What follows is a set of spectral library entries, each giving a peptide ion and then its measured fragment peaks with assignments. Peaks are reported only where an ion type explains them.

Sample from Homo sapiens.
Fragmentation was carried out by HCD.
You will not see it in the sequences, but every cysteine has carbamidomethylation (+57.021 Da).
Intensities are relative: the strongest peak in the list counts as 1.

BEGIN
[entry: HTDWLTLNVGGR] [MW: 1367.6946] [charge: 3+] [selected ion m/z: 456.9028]
1) pk 754.343 0.065 (b6)
2) pk 736.340 0.380 (b6-H2O)
3) pk 716.406 0.239 (y7)
4) pk 699.377 0.064 (y7-NH3)
5) pk 653.298 0.137 (b5)
6) pk 615.356 0.235 (y6)
7) pk 598.327 0.157 (y6-NH3)
8) pk 540.219 0.222 (b4)
9) pk 502.271 1.000 (y5)
10) pk 485.243 0.354 (y5-NH3)
11) pk 411.217 0.190 (y11^3)
12) pk 388.228 0.417 (y4)
13) pk 368.673 0.086 (b6-H2O^2)
14) pk 354.140 0.178 (b3)
15) pk 336.129 0.077 (b3-H2O)
16) pk 289.161 0.759 (y3)
17) pk 272.134 0.062 (y3-NH3)
18) pk 239.113 0.186 (b2)
19) pk 232.139 0.031 (y2)
20) pk 228.133 0.059 (int. LN)
21) pk 214.118 0.064 (int. NV)
22) pk 186.123 0.160 (int. NV-CO)
23) pk 175.118 0.262 (y1)
24) pk 159.092 0.026 (imm. W)
25) pk 158.092 0.169 (y1-NH3)
26) pk 110.071 0.313 (imm. H)
END
Estimated confidence: 0.99